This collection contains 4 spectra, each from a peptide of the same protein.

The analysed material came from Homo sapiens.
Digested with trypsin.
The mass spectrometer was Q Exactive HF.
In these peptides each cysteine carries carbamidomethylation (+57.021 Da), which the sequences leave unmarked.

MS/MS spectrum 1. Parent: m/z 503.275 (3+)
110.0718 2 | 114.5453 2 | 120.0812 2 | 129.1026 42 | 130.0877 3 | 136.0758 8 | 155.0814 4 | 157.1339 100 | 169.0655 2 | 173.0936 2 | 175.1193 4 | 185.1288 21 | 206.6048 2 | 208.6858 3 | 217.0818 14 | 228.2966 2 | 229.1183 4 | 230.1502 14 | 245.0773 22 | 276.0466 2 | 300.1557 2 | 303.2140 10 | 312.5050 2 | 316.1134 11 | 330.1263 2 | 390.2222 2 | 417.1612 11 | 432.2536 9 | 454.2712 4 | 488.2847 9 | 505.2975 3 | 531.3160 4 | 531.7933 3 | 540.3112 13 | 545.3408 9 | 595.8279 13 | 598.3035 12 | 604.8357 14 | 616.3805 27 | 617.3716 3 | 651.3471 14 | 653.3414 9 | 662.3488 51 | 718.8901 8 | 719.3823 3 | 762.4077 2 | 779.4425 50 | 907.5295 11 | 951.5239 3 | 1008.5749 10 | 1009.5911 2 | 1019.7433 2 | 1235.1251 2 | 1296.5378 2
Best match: ALDEATKYALERK, almost certain, 99%
Annotated peaks:
mz,ion
129.1026,y1-H2O
130.0877,y1-NH3
136.0758,imm. Y
155.0814,internal AT-H2O
157.1339,a2
173.0936,internal AT
185.1288,b2
217.0818,internal DE-CO
229.1183,internal LD
230.1502,internal TK
245.0773,internal DE
300.1557,b3
303.2140,y2
316.1134,internal DEA
390.2222,y6++
417.1612,internal DEAT
432.2536,y3
454.2712,y7++
531.3160,y9-H2O++
540.3112,y9++
545.3408,y4
595.8279,y10-H2O++
604.8357,y10++
616.3805,y5
653.3414,y11-H2O++
662.3488,y11++
718.8901,y12++
762.4077,y6-NH3
779.4425,y6
907.5295,y7
1008.5749,y8

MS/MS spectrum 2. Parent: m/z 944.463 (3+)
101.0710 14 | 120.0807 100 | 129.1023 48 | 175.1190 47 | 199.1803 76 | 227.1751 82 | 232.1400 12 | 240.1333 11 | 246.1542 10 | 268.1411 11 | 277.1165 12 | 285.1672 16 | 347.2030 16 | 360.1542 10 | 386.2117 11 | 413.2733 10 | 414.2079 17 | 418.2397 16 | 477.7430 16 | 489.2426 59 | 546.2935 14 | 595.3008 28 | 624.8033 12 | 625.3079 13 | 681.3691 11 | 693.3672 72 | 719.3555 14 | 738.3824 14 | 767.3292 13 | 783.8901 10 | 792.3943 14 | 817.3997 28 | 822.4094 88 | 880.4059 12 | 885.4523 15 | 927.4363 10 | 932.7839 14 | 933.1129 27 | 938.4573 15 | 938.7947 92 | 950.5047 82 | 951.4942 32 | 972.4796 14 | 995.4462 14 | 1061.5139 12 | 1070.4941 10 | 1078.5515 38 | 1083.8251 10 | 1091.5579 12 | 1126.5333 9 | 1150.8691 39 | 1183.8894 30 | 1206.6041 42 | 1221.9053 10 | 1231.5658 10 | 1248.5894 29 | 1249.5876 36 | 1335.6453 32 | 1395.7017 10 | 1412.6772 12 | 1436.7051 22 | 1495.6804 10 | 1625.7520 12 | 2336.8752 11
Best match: QREPGLGFSFEFTEQQKEFQATAR, almost certain, 99%
Annotated peaks:
mz,ion
101.0710,a1
120.0807,imm. F
175.1190,y1
246.1542,y2
268.1411,b2-NH3
277.1165,internal FE
285.1672,b2
347.2030,y3
386.2117,a3
414.2079,b3
418.2397,y4
477.7430,b9-H2O++
546.2935,y5
595.3008,y10-NH3++
624.8033,b11++
625.3079,b11++ iso1
681.3691,b6
693.3672,y6
738.3824,b7
783.8901,y13-NH3++
792.3943,y13++
822.4094,y7
885.4523,b8
938.4573,p-H2O+++
938.7947,p-NH3+++
950.5047,y8
972.4796,b9
1061.5139,b18-NH3++
1078.5515,y9
1206.6041,y10
1231.5658,b11-NH3
1248.5894,b11
1249.5876,b11 iso1
1335.6453,y11
1436.7051,y12
1625.7520,b14

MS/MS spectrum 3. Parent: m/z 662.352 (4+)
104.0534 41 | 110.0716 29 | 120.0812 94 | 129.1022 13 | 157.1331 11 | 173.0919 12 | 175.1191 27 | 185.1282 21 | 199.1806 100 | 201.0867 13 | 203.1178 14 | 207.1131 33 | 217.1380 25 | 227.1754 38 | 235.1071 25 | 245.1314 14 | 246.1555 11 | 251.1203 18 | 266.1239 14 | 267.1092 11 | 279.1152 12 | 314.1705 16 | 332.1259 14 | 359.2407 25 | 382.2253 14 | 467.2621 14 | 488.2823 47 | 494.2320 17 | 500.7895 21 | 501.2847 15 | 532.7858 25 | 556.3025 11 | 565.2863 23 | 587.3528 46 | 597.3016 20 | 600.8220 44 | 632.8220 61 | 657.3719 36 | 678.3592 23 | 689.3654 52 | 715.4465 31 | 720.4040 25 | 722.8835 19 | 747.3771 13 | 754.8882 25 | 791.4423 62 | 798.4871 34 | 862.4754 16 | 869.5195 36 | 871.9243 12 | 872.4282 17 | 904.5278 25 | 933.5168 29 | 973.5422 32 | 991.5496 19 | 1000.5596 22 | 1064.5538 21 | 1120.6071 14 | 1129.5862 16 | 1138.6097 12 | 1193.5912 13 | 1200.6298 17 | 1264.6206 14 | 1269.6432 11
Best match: LLVEHQAISFMLAEMAM[Oxidation]KVELAR, almost certain, 99%
Annotated peaks:
mz,ion
104.0534,imm. M
110.0716,imm. H
120.0812,imm. F
157.1331,internal AI-CO
173.0919,internal AE-CO
175.1191,y1
185.1282,internal AI
199.1806,a2
201.0867,internal AE
207.1131,internal SF-CO
217.1380,internal ML-CO
227.1754,b2
235.1071,internal SF
245.1314,internal ML
246.1555,y2
251.1203,internal FM-CO
266.1239,internal HQ
267.1092,internal EH
279.1152,internal FM
314.1705,internal LAE
332.1259,internal AEM
359.2407,y3
467.2621,y8++
488.2823,y4
494.2320,internal VEHQ
532.7858,y9++
587.3528,y5
597.3016,y10++
600.8220,y11-CH4SO++
632.8220,y11++
689.3654,y12++
715.4465,y6
720.4040,b6
722.8835,y13-CH4SO++
754.8882,y13++
791.4423,b7
798.4871,y7-CH4SO
862.4754,y7
869.5195,y8-CH4SO
871.9243,y15++
872.4282,y15++ iso1
904.5278,b8
933.5168,y8
973.5422,b9-H2O
991.5496,b9
1000.5596,y9-CH4SO
1064.5538,y9
1120.6071,b10-H2O
1138.6097,b10
1193.5912,y10
1264.6206,y11
1269.6432,b11

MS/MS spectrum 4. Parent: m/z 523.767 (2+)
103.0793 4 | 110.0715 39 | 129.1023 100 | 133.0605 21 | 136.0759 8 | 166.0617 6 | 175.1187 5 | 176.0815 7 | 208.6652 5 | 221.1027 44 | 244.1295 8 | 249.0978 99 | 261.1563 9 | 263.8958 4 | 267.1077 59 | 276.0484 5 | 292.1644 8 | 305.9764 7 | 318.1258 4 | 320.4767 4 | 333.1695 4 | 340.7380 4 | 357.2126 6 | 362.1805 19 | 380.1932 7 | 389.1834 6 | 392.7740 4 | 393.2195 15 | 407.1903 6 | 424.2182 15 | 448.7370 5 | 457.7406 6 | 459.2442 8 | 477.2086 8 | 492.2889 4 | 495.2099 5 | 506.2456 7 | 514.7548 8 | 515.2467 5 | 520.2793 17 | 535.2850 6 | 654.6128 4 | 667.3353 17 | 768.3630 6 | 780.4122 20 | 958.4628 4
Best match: EHIDKYKN, almost certain, 99%
Annotated peaks:
mz,ion
110.0715,imm. H
133.0605,y1
136.0759,imm. Y
244.1295,y2-NH3
249.0978,b2-H2O
261.1563,y2
267.1077,b2
292.1644,internal KY
357.2126,internal IDK
362.1805,b3-H2O
380.1932,b3
407.1903,y3-NH3
424.2182,y3
448.7370,b7-H2O++
457.7406,b7++
459.2442,y7++
477.2086,b4-H2O
514.7548,p-H2O++
515.2467,p-NH3++
520.2793,internal IDKY
535.2850,y4-NH3
667.3353,y5
768.3630,b6-H2O
780.4122,y6

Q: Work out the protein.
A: Medium-chain specific acyl-CoA dehydrogenase, mitochondrial (ACADM, P11310).

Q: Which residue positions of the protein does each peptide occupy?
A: QREPGLGFSFEFTEQQKEFQATAR (30-53), ALDEATKYALERK (295-307), LLVEHQAISFMLAEMAMKVELAR (312-334), EHIDKYKN (414-421).

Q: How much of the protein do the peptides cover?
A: 68/421 residues (16%).